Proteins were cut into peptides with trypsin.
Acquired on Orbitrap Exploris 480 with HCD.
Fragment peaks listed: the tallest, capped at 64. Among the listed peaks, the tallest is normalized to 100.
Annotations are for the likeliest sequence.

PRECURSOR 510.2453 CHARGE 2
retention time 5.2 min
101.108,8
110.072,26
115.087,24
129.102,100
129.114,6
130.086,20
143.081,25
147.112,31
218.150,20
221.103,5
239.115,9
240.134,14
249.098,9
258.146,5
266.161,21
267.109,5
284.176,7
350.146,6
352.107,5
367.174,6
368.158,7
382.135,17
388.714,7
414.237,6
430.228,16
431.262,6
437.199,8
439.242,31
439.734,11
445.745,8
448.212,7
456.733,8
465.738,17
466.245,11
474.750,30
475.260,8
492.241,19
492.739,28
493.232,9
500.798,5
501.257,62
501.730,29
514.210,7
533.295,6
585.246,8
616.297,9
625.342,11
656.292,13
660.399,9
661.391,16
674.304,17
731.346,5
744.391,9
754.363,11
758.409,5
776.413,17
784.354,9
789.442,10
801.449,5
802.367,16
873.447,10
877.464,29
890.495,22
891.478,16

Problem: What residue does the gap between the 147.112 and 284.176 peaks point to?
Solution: It works out to 137.064, which fits histidine (H) (residue mass 137.059).

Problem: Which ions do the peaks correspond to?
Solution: 101.108 is imm K, 110.072 is imm H, 129.102 is y1-H2O, 130.086 is y1-NH3, 147.112 is y1, 249.098 is b2-NH3, 266.161 is y2-H2O, 284.176 is y2, 350.146 is b3-NH3, 367.174 is b3, 437.199 is b7++, 501.730 is parent-NH3++, 754.363 is y6

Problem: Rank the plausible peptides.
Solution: QHTHTMHK 0.98

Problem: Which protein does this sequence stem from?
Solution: Fucosyltransferase C-terminal domain-containing protein (Amuc_0762, B2UQ63), residues 150 to 157.

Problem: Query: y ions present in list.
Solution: y1, y2 and y6.

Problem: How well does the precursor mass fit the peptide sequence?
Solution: Error in ppm: -0.6 (calculated m/z 510.2456).